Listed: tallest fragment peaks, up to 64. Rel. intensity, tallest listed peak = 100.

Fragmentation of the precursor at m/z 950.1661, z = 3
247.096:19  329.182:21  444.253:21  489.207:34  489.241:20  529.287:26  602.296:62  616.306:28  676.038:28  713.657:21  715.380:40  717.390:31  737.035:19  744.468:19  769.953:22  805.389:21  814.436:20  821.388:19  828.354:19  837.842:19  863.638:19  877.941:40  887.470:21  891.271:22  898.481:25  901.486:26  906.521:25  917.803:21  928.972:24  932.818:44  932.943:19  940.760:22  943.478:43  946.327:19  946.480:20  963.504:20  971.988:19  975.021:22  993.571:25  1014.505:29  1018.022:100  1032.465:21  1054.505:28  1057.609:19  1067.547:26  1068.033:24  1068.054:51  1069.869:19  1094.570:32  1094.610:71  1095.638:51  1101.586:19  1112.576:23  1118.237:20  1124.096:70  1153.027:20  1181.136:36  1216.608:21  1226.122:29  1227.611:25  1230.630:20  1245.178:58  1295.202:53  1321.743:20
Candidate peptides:
1. VC[+57.0215]TQLLVSRPDEENITSYLQLIEK 99%
Modifications: carbamidomethylation on C2 | Chemical formula: C124H206N32O42S | Theoretical neutral mass: 2847.4688 Da | Error: +2.7 ppm | Share of listed intensity explained: 43% | Backbone bonds with an ion: 13 of 23 | Organism: Homo sapiens | Residues whose order the peaks leave open: V1-C2, T3-Q4, P10-E13, Y18-L21, I22-K24
Fragment assignments: 329.182 internal NIT | 489.207 b4 | 529.287 b9(2+) | 602.296 b5 | 715.380 b6 | 717.390 y12-17(2+) | 814.436 b7 | 821.388 b14(2+) | 877.941 b15(2+) | 901.486 b8 | 906.521 y7 | 971.988 b17(2+) | 993.571 y8 | 1018.022 y17(2+) | 1067.547 y18(2+) | 1068.054 y18(2+) isotope | 1094.610 y9 | 1124.096 y19(2+) | 1230.630 b21(2+) | 1295.202 y22(2+) | 1321.743 y11

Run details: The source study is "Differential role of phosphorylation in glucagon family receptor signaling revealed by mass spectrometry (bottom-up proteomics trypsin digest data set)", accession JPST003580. Derived from Homo sapiens. Sample details: strain: FreeStyle 293-F; material: cells; treatment: biotinylated GCGR agonist; dose: 1 µM; time: 10 min. The sample was digested using trypsin.